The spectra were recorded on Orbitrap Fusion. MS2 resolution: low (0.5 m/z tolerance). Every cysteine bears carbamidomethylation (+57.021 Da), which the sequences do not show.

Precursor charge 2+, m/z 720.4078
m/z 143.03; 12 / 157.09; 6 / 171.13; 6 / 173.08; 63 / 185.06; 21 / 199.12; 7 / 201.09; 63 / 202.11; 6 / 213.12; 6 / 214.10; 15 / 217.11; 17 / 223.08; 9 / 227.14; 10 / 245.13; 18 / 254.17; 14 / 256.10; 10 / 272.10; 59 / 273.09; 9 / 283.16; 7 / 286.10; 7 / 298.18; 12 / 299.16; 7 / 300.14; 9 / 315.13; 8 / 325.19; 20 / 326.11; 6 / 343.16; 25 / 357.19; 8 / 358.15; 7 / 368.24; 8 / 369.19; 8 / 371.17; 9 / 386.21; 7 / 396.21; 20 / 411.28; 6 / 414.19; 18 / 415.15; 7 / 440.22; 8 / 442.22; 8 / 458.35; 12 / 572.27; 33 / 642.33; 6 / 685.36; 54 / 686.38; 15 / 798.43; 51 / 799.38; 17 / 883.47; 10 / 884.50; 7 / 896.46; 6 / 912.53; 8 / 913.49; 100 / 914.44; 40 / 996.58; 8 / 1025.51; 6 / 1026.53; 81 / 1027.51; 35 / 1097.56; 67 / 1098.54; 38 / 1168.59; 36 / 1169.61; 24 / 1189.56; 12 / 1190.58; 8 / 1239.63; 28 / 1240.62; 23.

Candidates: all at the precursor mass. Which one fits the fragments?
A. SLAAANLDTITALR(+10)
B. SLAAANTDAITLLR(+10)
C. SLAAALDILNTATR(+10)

Option C, SLAAALDILNTATR(+10).

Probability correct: 99%
Matched peaks:
- 173.08: a2
- 185.06: y1
- 201.09: b2
- 254.17: b3-H2O
- 272.10: b3
- 286.10: y2
- 315.13: a4
- 325.19: b4-H2O
- 343.16: b4
- 357.19: y3
- 386.21: a5
- 396.21: b5-H2O
- 414.19: b5
- 415.15: b5 M+1
- 440.22: y4-H2O
- 458.35: y4
- 572.27: y5
- 642.33: b7
- 685.36: y6
- 686.38: y6 M+1
- 798.43: y7
- 799.38: y7 M+1
- 896.46: y8-NH3
- 913.49: y8
- 914.44: y8 M+1
- 1026.53: y9
- 1027.51: y9 M+1
- 1097.56: y10
- 1098.54: y10 M+1
- 1168.59: y11
- 1169.61: y11 M+1
- 1239.63: y12
- 1240.62: y12 M+1